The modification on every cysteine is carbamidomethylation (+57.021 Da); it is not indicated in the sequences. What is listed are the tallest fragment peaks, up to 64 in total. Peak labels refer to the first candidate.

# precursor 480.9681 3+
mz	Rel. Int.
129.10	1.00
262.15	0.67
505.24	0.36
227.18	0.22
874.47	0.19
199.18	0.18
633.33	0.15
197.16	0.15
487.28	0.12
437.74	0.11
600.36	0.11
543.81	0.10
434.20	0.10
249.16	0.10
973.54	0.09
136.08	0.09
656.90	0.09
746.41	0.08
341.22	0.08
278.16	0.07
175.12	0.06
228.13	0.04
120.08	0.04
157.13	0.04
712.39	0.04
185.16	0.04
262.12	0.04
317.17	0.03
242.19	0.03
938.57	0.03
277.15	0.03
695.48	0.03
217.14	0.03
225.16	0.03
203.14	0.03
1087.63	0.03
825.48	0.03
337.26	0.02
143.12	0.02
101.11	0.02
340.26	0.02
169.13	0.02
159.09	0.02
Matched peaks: 175.12 is y1 | 262.15 is y2 | 434.20 is y4 | 505.24 is y5 | 633.33 is y6 | 317.17 is y6^2 | 746.41 is y7 | 874.47 is y9 | 437.74 is y9^2 | 973.54 is y10 | 487.28 is y10^2 | 543.81 is y11^2 | 600.36 is y12^2 | 656.90 is y13^2 | 242.19 is b2 | 695.48 is b7 | 225.16 is b2-NH3 | 337.26 is b3-H2O | 169.13 is b3-H2O^2 | 101.11 is a1 | 199.18 is int. LL-CO | 227.18 is int. LL | 228.13 is int. VGA | 340.26 is int. LLI | 341.22 is int. IVGA
ID: KLLIVGALKAGDSR
Probability correct: 0.99
Modified residues: none
Mass error: +0.1 ppm
Intensity explained: 62%
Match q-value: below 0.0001
Species: Caulobacter vibrioides

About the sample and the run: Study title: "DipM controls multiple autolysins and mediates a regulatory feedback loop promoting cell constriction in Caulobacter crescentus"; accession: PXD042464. Source species: Caulobacter vibrioides. The enzyme used for digestion was trypsin. The measurements used Q Exactive Plus as the mass spectrometer and HCD for fragmentation.